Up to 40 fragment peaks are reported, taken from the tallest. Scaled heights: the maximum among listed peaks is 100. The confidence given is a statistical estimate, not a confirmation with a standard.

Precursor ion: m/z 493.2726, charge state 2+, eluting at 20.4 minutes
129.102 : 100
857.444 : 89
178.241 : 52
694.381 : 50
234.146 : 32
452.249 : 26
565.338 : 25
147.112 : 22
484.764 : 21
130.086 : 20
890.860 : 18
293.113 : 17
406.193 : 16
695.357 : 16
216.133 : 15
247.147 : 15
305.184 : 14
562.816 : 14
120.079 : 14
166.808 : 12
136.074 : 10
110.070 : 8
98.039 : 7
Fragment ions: 147.112 (y1), 234.146 (y2), 305.184 (y3), 452.249 (y4), 565.338 (y5), 694.381 (y6), 857.444 (y7), 129.102 (y1-H2O), 130.086 (y1-NH3), 216.133 (y2-H2O), 484.764 (prec-NH3 2+), 293.113 (int. YE), 120.079 (imm. F), 136.074 (imm. Y)
Assignment: KYELFASK - 99%
Elemental formula: C47H72N10O13; Theoretical neutral mass: 984.5280 Da; Explained intensity: 74%; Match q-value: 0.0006; Precursor neutral mass: 984.531 Da

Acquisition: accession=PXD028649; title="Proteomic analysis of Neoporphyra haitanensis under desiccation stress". In terms of species, the sample is from Pyropia haitanensis. Recorded for this sample: material: thalli; treatment: hydrated (control). Proteolysis: trypsin. Acquired on Orbitrap Fusion Lumos with HCD.